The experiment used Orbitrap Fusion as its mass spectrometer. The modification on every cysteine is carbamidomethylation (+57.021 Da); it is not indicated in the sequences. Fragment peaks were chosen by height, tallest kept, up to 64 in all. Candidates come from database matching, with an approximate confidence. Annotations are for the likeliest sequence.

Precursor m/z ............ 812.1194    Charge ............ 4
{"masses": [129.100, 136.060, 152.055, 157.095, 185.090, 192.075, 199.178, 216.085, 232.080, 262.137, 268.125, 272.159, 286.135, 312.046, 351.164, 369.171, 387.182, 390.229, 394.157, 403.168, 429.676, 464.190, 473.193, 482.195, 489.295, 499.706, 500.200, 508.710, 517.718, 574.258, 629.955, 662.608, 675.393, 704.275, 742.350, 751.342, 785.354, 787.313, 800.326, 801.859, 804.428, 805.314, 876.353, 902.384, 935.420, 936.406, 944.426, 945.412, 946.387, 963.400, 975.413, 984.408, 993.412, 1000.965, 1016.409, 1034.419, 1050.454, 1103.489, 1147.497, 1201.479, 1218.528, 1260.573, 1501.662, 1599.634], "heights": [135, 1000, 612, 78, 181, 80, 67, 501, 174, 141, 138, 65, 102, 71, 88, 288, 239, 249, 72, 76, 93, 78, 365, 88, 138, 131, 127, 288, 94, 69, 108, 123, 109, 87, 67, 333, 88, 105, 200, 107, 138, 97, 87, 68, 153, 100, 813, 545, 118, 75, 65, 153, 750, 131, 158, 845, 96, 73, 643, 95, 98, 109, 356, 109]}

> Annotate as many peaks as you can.
b11 at 1034.419; y18-H3PO4^2 at 944.426; y18^2 at 993.412; b12 at 1147.497; b10-H2O^2 at 473.193; y14-H3PO4 at 1501.662; y14-H3PO4^2 at 751.342; b11-H2O^2 at 508.710; y3 at 390.229; int. PSTT at 387.182; y14^2 at 800.326; int. PS at 185.090; b11-H2O at 1016.409; y18-H2O^2 at 984.408; y2 at 262.137; y4 at 489.295; int. PST-H2O at 268.125; y7 at 804.428; y1-H2O at 129.100; y19-H3PO4^2 at 1000.965; y18^3 at 662.608; y14 at 1599.634; b13 at 1260.573; y6 at 675.393; y15-H3PO4^2 at 801.859; b8-H2O at 787.313; int. PST at 286.135; y11-H3PO4 at 1218.528; b8 at 805.314; y10 at 1201.479; b11^2 at 517.718; b9-H2O^2 at 429.676; b10^2 at 482.195; b7 at 704.275; b9 at 876.353; int. PS-CO at 157.095; b8^2 at 403.168; b10 at 963.400; y10-H3PO4 at 1103.489; b8-H2O^2 at 394.157; b12^2 at 574.258; int. SAI at 272.159

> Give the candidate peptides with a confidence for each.
NKDSGSDTASAIIPSTTPSVDS[+79.9663]DDESVVKDK
Match confidence: 90%
Lower-ranked matches: none in contention

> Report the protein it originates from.
Rab11 family-interacting protein 1 (RAB11FIP1, Q6WKZ4), residues 181 to 211.

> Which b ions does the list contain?
b7, b8, b9, b10, b11, b12 and b13.

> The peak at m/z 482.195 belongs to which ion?
The peak at m/z 482.195 is b10^2: the first 10 residues (NKDSGSDTAS), charge 2+.

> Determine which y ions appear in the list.
y2, y3, y4, y6, y7, y10, y14 and y18.